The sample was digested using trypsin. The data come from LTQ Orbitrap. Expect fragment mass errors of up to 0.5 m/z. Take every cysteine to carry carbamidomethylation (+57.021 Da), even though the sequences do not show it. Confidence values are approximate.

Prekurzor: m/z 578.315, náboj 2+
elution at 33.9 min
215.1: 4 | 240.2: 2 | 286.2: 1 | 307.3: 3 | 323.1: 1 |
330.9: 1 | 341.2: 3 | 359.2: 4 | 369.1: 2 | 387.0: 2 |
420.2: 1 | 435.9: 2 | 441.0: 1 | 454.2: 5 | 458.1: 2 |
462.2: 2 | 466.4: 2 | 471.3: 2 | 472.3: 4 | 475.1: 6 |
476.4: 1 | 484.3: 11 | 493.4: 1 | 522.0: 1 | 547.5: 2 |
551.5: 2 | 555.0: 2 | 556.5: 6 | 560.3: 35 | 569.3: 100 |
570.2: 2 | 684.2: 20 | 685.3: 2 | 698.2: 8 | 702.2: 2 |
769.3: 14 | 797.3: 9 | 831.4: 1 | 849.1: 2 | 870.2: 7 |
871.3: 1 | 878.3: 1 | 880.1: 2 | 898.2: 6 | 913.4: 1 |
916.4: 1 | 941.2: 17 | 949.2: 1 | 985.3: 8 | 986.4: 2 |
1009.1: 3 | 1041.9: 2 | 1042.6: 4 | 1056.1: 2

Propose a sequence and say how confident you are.
IGSTIDDTISK[Label:13C(6)], 99%

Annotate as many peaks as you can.
- 797.3: y7
- 985.3: y9
- 1042.6: y10
- 359.2: b4
- 472.3: b5
- 484.3: y9-H2O++
- 341.2: b4-H2O
- 684.2: y6 or b7-H2O
- 986.4: y9 iso1

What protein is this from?
Clathrin interactor 1 (Clint1, Q99KN9), residues 216 to 226.

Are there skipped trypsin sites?
None present.